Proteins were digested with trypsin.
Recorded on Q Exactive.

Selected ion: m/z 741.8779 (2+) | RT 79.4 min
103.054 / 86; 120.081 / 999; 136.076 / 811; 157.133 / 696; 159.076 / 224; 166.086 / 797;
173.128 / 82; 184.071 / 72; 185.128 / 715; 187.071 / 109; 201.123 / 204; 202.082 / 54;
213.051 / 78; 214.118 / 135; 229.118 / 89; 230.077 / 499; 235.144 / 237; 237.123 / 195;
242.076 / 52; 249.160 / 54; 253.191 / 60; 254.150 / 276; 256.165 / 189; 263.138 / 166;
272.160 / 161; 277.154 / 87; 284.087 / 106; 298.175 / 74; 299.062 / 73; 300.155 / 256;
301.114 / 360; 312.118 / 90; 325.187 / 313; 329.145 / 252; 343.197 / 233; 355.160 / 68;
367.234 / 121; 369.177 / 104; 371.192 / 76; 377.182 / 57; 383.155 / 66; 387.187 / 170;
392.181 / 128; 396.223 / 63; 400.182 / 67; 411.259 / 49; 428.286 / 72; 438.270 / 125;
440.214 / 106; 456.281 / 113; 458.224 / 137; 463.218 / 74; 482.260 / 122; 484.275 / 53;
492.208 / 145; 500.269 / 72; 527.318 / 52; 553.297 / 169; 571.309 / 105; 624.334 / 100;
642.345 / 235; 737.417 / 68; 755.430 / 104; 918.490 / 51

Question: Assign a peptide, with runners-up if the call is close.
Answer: ALASLADIYVNDAF (confidence 0.99)

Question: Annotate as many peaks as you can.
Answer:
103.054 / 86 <?>; 120.081 / 999 <imm(F)>; 136.076 / 811 <imm(Y)>; 157.133 / 696 <a2>; 159.076 / 224 <int. AS>; 166.086 / 797 <y1>;
173.128 / 82 <int. SL-CO>; 184.071 / 72 <?>; 185.128 / 715 <b2>; 187.071 / 109 <int. AD>; 201.123 / 204 <int. SL>; 202.082 / 54 <int. ND-CO>;
213.051 / 78 <?>; 214.118 / 135 <int. VN>; 229.118 / 89 <int. DI>; 230.077 / 499 <int. ND>; 235.144 / 237 <int. YV-CO>; 237.123 / 195 <y2>;
242.076 / 52 <?>; 249.160 / 54 <int. IY-CO>; 253.191 / 60 <?>; 254.150 / 276 <int. LAS-H2O>; 256.165 / 189 <b3>; 263.138 / 166 <int. YV>;
272.160 / 161 <int. LAS>; 277.154 / 87 <int. IY>; 284.087 / 106 <?>; 298.175 / 74 <?>; 299.062 / 73 <?>; 300.155 / 256 <int. LAD>;
301.114 / 360 <int. NDA>; 312.118 / 90 <?>; 325.187 / 313 <b4-H2O>; 329.145 / 252 <int. VND>; 343.197 / 233 <b4>; 355.160 / 68 <?>;
367.234 / 121 <?>; 369.177 / 104 <?>; 371.192 / 76 <?>; 377.182 / 57 <int. YVN>; 383.155 / 66 <?>; 387.187 / 170 <int. SLAD>;
392.181 / 128 <int. DIY>; 396.223 / 63 <?>; 400.182 / 67 <int. VNDA>; 411.259 / 49 <?>; 428.286 / 72 <a5>; 438.270 / 125 <b5-H2O>;
440.214 / 106 <?>; 456.281 / 113 <b5>; 458.224 / 137 <?>; 463.218 / 74 <int. ADIY>; 482.260 / 122 <?>; 484.275 / 53 <?>;
492.208 / 145 <int. YVND>; 500.269 / 72 <?>; 527.318 / 52 <b6>; 553.297 / 169 <?>; 571.309 / 105 <?>; 624.334 / 100 <b7-H2O>;
642.345 / 235 <b7>; 737.417 / 68 <b8-H2O>; 755.430 / 104 <b8>; 918.490 / 51 <b9>

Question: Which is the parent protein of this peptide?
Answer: Phosphoglycerate kinase (pgk, Q31P73), residues 137 to 150; number of other genes with the same peptide: 1.

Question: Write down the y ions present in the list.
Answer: y1 and y2.

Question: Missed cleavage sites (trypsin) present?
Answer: Missed cleavages: none.